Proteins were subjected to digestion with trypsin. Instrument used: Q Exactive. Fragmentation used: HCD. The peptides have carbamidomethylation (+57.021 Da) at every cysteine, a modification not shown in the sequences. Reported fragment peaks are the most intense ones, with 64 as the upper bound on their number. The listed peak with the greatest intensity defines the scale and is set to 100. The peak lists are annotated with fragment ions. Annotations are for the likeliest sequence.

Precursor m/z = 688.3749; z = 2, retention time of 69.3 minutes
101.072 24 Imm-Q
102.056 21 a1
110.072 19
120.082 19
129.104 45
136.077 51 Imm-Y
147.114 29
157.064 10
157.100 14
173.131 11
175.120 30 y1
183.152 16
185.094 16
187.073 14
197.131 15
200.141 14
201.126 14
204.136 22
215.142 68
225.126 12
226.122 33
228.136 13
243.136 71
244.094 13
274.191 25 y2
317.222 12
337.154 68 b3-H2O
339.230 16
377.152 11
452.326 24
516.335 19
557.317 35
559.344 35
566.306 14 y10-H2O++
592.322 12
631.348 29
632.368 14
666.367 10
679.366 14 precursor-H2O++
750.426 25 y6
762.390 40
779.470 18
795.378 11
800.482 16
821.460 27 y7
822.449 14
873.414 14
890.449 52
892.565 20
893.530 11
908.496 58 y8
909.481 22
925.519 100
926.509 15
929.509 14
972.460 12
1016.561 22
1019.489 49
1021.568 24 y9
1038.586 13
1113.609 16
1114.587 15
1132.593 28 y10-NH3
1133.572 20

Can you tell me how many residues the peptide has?
Peptide length = 12 residues.

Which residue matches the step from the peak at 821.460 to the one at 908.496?
The distance between the peaks is 87.036, which fits the residue mass of serine (S), 87.032.

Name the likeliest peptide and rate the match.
{"EPQLSAALEYVR": 0.99}

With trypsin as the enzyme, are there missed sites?
None were missed.

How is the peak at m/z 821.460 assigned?
Ion: y7. m/z: 821.460. Corresponds to the last 7 residues (AALEYVR), charge 1+.

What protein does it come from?
Glutamine--tRNA ligase (QARS1, P47897), residues 84 to 95.